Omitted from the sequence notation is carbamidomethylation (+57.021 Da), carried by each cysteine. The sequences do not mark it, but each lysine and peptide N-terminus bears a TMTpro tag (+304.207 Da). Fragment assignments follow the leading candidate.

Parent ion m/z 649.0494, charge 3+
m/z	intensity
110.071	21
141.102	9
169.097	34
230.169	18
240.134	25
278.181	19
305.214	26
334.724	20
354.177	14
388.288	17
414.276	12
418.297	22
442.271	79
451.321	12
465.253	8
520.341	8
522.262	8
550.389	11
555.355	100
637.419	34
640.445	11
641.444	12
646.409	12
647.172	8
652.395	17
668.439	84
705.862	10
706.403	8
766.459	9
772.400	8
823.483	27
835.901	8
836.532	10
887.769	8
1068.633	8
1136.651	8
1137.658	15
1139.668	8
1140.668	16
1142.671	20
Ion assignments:
550.389	y2 +KV
637.419	y3 +S
766.459	y4 +E
823.483	y5 +G
442.271	b1 +H
555.355	b2 +L
278.181	b2 2+
668.439	b3 +I
334.724	b3 2+
836.532	b5 +PA
414.276	a1
640.445	a3
141.102	int PA-CO
169.097	int PA
240.134	int PAA
354.177	int PAAN
520.341	int SK
706.403	int GESK
110.071	immonium H
305.214	whole tag
Sequence: HLIPAANTGESKV, 99%
Modified residues: only the fixed ones
Monoisotopic mass: 1944.1290 Da
Precursor mass error: -1.3 ppm
Matched intensity: 70%
From protein: 14-3-3 protein epsilon (YWHAE, P62258)
Organism: Homo sapiens
Observed mass: 1944.126 Da
Peptide ends: one end was not made by the enzyme
Stretches of unproven order: P4-A5, A6-T8, K12-V13

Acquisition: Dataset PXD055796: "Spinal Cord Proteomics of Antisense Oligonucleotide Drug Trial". Species sampled: Homo sapiens. Recorded for this sample: run type: fraction series; material: spinal cord tissue; extract: high-pH reversed-phase peptide fraction; fraction: 05. Digestion enzyme: trypsin. Instrument: Orbitrap Astral (fragmentation by HCD).